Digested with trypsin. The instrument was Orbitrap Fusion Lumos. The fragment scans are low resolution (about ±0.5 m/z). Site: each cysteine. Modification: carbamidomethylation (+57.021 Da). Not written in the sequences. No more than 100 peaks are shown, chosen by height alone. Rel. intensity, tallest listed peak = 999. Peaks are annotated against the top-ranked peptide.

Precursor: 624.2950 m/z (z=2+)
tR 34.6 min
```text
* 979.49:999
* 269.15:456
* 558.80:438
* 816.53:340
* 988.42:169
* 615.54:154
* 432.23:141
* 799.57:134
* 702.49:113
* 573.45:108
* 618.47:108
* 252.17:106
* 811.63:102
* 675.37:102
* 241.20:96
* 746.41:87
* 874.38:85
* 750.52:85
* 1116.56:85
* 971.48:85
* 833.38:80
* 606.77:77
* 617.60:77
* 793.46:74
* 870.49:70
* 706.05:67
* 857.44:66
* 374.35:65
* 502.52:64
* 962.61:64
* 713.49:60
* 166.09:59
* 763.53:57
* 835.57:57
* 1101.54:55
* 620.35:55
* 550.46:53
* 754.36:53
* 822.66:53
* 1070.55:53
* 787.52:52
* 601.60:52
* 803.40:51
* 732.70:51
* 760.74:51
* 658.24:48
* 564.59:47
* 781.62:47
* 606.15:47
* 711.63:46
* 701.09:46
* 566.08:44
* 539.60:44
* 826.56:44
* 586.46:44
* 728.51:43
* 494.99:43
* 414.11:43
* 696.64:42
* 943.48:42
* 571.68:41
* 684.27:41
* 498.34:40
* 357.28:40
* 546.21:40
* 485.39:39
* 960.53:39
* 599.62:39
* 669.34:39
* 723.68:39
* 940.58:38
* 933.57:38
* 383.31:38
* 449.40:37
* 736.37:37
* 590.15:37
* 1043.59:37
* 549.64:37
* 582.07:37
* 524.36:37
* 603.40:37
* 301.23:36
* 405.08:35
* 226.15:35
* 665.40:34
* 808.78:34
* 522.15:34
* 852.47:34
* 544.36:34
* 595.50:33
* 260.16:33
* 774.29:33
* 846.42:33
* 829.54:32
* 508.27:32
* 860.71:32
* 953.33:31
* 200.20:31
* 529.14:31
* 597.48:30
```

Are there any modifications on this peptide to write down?
The answer is no.

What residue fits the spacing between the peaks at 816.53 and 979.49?
The interval measures 162.96 and matches tyrosine (Y), residue mass 163.06.

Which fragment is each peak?
241.20	a2
252.17	b2-NH3
260.16	y2
269.15	b2
357.28	y3-NH3
374.35	y3
432.23	b3
546.21	b4
558.80	y9^2
573.45	y5
615.54	parent-H2O^2
658.24	b5-NH3
675.37	b5
702.49	y6
746.41	b6
816.53	y7
857.44	b7-NH3
874.38	b7
971.48	b8-NH3
979.49	y8
988.42	b8
1101.54	b9
1116.56	y9

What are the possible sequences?
  MHYNEAQNIK (prob. 0.99)

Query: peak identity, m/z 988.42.
At m/z 988.42 the ion is b8, which denotes the first 8 residues (MHYNEAQN), charge 1+.

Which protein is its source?
Protein phosphatase inhibitor 2 isoform X1 (PPP1R2, A0ABM5G4E9), residues 225 to 234.

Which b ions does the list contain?
b2, b3, b4, b5, b6, b7, b8 and b9.